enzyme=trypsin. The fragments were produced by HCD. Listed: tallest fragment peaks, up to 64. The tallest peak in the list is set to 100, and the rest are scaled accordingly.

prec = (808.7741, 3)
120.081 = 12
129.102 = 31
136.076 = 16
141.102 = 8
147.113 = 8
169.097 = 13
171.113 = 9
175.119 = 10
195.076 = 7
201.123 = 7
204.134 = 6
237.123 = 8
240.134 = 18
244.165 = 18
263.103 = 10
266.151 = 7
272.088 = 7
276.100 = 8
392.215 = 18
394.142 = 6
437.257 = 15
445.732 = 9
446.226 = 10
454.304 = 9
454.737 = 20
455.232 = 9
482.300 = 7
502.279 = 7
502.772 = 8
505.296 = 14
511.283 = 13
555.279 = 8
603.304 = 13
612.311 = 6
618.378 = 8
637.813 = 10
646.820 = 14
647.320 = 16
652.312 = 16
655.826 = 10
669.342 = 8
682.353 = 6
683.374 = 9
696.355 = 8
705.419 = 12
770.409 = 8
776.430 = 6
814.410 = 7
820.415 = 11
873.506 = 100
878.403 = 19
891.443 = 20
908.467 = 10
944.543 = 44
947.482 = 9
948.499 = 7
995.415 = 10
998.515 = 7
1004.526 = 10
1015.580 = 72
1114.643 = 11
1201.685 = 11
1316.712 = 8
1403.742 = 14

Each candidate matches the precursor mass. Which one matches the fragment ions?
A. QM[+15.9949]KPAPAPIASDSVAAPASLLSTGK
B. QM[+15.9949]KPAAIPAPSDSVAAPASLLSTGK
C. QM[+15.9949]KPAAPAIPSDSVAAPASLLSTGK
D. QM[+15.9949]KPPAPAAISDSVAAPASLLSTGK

The answer is D.

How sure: fairly confident
Peak annotations: 147.113 = y1, 204.134 = y2, 392.215 = y4, 505.296 = y5, 618.378 = y6, 705.419 = y7, 873.506 = y9, 437.257 = y9++, 944.543 = y10, 1015.580 = y11, 1114.643 = y12, 1201.685 = y13, 1316.712 = y14, 1403.742 = y15, 276.100 = b2, 669.342 = b6, 908.467 = b9, 454.737 = b9++, 511.283 = b10++, 612.311 = b12++, 655.826 = b13++, 129.102 = y1-H2O, 652.312 = b6-NH3, 820.415 = b8-NH3, 891.443 = b9-NH3, 445.732 = b9-H2O++, 446.226 = b9-NH3++, 1004.526 = b10-NH3, 502.279 = b10-H2O++, 502.772 = b10-NH3++, 603.304 = b12-H2O++, 646.820 = b13-H2O++, 647.320 = b13-NH3++, 696.355 = b14-H2O++, 141.102 = int(PA-CO), 169.097 = int(PA), 171.113 = int(VA), 201.123 = int(IS), 240.134 = int(APA), 266.151 = int(PPA), 482.300 = int(PASLL), 555.279 = int(PAAISD)